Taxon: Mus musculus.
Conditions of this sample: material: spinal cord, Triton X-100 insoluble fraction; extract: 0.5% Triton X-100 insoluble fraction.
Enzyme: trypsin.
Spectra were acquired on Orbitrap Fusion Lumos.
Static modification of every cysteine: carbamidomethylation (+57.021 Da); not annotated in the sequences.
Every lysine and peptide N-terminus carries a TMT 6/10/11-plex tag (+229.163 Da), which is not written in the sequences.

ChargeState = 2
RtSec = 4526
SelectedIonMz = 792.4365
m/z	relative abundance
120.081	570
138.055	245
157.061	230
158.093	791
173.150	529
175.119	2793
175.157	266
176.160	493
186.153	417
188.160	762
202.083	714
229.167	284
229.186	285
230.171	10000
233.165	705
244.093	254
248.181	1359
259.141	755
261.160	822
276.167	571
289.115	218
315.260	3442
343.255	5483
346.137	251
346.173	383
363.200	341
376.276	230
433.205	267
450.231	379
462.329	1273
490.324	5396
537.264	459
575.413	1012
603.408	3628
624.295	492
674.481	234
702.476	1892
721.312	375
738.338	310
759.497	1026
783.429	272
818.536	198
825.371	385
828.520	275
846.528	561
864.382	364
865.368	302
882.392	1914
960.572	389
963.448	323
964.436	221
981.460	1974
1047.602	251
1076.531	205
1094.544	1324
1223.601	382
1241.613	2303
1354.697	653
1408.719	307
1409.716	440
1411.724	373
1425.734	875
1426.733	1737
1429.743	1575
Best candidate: LFIVGSNSSSSTR (99%)
Monoisotopic mass: 1582.8518 Da | Mass error: +4.2 ppm | Bonds covered: 12 of 12 | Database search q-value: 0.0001 | Species: Mus musculus | Residues whose order the peaks leave open: none
Fragment ions: {"F immonium": 120.08, "y1-NH3+": 158.09, "y1+": 175.12, "internal SN": 202.08, "tag ion": 230.17, "internal FI-CO": 233.17, "y2-NH3+": 259.14, "internal FI": 261.16, "y2+": 276.17, "internal SNS": 289.12, "a1+": 315.26, "b1+": 343.26, "internal GSNS": 346.14, "y3-NH3+": 346.17, "y3+": 363.20, "y4-NH3+": 433.21, "y4+": 450.23, "a2+": 462.33, "b2+": 490.32, "y5+": 537.26, "a3+": 575.41, "b3+": 603.41, "y6+": 624.30, "a4+": 674.48, "b4+": 702.48, "y7-NH3+": 721.31, "y7+": 738.34, "b5+": 759.50, "prec-H2O++": 783.43, "a6+": 818.54, "y8+": 825.37, "b6-H2O+": 828.52, "b6+": 846.53, "y9-H2O+": 864.38, "y9-NH3+": 865.37, "y9+": 882.39, "b7+": 960.57, "y10-H2O+": 963.45, "y10-NH3+": 964.44, "y10+": 981.46, "b8+": 1047.60, "y11-H2O+": 1076.53, "y11+": 1094.54, "y12-H2O+": 1223.60, "y12+": 1241.61}